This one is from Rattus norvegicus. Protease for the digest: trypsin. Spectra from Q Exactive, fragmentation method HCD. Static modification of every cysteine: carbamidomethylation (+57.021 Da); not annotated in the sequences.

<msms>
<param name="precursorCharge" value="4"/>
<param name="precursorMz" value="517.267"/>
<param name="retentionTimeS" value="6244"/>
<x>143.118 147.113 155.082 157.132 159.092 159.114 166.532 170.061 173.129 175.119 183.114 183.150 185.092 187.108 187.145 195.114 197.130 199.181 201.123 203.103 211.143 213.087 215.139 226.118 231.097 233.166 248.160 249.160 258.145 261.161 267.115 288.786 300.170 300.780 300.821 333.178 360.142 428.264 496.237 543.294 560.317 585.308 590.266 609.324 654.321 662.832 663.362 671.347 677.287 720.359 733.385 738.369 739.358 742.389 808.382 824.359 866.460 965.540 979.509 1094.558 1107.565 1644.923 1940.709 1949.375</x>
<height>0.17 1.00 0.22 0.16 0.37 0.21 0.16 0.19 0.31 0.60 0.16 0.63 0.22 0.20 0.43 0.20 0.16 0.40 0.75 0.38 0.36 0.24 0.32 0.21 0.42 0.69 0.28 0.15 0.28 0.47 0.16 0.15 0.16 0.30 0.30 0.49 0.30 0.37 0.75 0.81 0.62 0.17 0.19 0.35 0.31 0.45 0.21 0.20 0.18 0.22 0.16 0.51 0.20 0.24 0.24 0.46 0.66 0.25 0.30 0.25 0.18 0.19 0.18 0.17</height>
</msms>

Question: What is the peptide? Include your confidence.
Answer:
1. KLWDQATEEVKEIYGEK (prob. 99%)

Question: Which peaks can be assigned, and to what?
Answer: 147.113 (y1), 333.178 (y3), 496.237 (y4), 609.324 (y5), 738.369 (y6), 866.460 (y7), 965.540 (y8), 1094.558 (y9), 662.832 (y11^2+), 428.264 (b3), 543.294 (b4), 671.347 (b5), 742.389 (b6), 258.145 (y2-H2O), 720.359 (y6-H2O), 654.321 (b5-NH3), 360.142 (TEE internal), 159.092 (imm W)

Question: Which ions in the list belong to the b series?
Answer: b3, b4, b5 and b6.

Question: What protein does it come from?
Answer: Retinol dehydrogenase 7 (Rdh7, P55006), residues 225 to 241.

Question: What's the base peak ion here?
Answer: The ion y1 accounts for m/z 147.113: the last residue (K), charge 1+.